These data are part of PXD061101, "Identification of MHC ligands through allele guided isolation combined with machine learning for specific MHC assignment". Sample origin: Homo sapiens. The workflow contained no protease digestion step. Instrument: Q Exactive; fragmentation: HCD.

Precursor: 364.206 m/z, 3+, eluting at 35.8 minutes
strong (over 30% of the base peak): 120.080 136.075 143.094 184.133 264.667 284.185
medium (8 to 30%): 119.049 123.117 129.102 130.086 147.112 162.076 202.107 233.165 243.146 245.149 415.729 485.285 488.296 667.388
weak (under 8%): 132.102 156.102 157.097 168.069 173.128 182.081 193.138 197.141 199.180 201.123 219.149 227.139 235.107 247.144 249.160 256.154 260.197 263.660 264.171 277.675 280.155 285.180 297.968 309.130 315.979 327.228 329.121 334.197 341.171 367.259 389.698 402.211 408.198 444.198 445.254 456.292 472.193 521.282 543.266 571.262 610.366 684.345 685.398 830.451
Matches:
  FLYGNHVLK (prob. 99%)
Modified residues: none; Chemical formula: C53H79N13O12; Intensity explained: 39%; Cleavages seen: 5 of 8; Protein: 60S ribosome subunit biogenesis protein NIP7 homolog (NIP7, Q9Y221); Taxon: Homo sapiens; Precursor neutral mass: 1089.596 Da
Peak assignments: immonium F at 120.080, y1-H2O at 129.102, y1-NH3 at 130.086, immonium Y at 136.075, y1 at 147.112, a2 at 233.165, b2-H2O at 243.146, y2 at 260.197, internal-GNH at 309.130, y6²⁺ at 334.197, internal-GNHV at 408.198, y7²⁺ at 415.729, internal-YGNH at 472.193, y5 at 610.366, y6 at 667.388, y7 at 830.451